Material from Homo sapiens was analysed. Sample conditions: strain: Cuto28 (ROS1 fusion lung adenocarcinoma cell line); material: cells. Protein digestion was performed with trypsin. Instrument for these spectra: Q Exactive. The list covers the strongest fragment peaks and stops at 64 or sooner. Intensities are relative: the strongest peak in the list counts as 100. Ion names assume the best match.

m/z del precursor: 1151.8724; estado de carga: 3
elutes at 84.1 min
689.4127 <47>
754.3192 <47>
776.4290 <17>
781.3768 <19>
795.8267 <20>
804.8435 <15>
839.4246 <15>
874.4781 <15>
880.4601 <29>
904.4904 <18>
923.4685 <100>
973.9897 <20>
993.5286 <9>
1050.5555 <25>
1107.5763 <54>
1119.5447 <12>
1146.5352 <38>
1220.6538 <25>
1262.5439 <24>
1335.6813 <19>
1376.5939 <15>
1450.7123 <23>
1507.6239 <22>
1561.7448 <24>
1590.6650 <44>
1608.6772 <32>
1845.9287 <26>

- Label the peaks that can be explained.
  776.4290 is b5 | 781.3768 is y13-NH3++ | 839.4246 is y14++ | 904.4904 is b6 | 923.4685 is y16++ | 973.9897 is y17++ | 993.5286 is y7 | 1050.5555 is y8 | 1107.5763 is y9 | 1220.6538 is y10 | 1262.5439 is b8 | 1335.6813 is y11 | 1376.5939 is b9 | 1450.7123 is y12 | 1507.6239 is b10 | 1561.7448 is y13-NH3 | 1590.6650 is b11-H2O | 1608.6772 is b11 | 1845.9287 is y16

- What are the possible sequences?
  [+304.2071]-GPVMSQY[+79.9663]DNMTPAVQDDLGGIY[+79.9663]VIHLR - very strong, 98%

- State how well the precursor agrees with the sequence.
  Taking 1151.8697 as the calculated m/z, the error equals +2.4 ppm.

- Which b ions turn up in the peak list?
  b5, b6, b8, b9, b10 and b11.

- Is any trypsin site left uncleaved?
  Missed sites: 0.

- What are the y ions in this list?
  y7, y8, y9, y10, y11, y12, y14, y16 and y17.